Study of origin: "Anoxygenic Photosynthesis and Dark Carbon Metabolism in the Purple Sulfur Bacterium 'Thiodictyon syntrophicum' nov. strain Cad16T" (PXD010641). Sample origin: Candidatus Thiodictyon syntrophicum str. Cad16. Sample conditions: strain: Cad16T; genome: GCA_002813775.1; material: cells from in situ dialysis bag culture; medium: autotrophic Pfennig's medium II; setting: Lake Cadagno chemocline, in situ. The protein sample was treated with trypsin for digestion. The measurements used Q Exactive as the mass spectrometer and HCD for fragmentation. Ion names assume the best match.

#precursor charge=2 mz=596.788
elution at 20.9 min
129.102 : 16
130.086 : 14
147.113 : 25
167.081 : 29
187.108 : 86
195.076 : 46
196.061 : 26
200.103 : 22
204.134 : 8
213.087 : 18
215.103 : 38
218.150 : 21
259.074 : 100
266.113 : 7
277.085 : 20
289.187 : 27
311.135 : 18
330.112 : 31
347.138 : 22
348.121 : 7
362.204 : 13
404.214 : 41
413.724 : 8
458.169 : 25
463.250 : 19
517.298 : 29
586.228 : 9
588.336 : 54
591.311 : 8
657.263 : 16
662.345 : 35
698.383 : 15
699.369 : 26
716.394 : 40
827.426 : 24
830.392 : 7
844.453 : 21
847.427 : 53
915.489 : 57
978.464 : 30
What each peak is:
129.102 y1-H2O
130.086 y1-NH3
147.113 y1
187.108 a2
204.134 y2
215.103 b2
362.204 y4
463.250 y5
591.311 y6
662.345 y7
830.392 y9-NH3
847.427 y9
978.464 y10
Possible sequences:
- DVMGQAQTGTGK | 0.99
Mods: none | Explained intensity: 32% | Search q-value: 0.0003 | Protein: ATP-dependent RNA helicase DeaD (deaD, A0A2K8UFI2) | Taxon: Candidatus Thiodictyon | Observed mass: 1191.561 Da | Residues whose order the peaks leave open: D1-V2, G4-Q5, G9-T10
Apparently also in the isolation window: EM(ox)AQQALDAAK, charge 2, m/z 596.29; its peaks: y2 218.150, b2 277.085, y3 289.187, b3 348.121, y4 404.214, y5 517.298, y6 588.336, y7 716.394, y8 844.453, y9 915.489